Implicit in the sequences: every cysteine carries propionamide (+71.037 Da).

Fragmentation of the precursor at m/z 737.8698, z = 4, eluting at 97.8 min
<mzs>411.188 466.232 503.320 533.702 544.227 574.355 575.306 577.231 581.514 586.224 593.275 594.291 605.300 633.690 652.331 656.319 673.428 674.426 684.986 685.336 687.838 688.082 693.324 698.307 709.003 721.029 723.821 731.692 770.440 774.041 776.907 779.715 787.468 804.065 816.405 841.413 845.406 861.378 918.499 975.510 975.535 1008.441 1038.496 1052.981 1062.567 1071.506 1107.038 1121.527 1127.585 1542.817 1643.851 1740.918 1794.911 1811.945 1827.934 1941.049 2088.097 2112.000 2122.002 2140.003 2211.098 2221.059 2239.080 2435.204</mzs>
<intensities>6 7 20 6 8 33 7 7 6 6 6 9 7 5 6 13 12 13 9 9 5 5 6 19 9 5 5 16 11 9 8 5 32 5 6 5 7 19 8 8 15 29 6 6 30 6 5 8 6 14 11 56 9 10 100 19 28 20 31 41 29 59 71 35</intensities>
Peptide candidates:
  VHCCLYFISPTGHSLRPLDLEFMK | 90%
PTMs: only the fixed ones | Mass error: -1.6 ppm | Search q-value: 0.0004 | Organism: Homo sapiens | Measured neutral mass: 2947.450 Da | Order taken from the database: V1-C3, C4-L5, G12-P17, L18-K24
Fragment matches: y13 = 1542.817, y14 = 1643.851, y15 = 1740.918, y16 = 1827.934, y17 = 1941.049, y18 = 2088.097, b3 = 411.188, b5 = 698.307, b6 = 861.378, b7 = 1008.441, b8 = 1121.527, b17³⁺ = 685.336
Another precursor seems to contribute: LGVHPLSCHGWVLGEHGDSSVPVWSGMNVAGVSLK [z=5] - y5 = 503.320, y6 = 574.355, y7 = 673.428, y8 = 787.468, y10 = 975.535, y11 = 1062.567, b20 = 2140.003, b21 = 2239.080, b23 = 2435.204

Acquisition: Sample species: Homo sapiens. Sample details: material: cerebral cortex; clinical group: Alzheimer disease; extract: sarkosyl-insoluble fraction. Proteins were proteolysed with trypsin. The mass spectrometer was timsTOF Pro.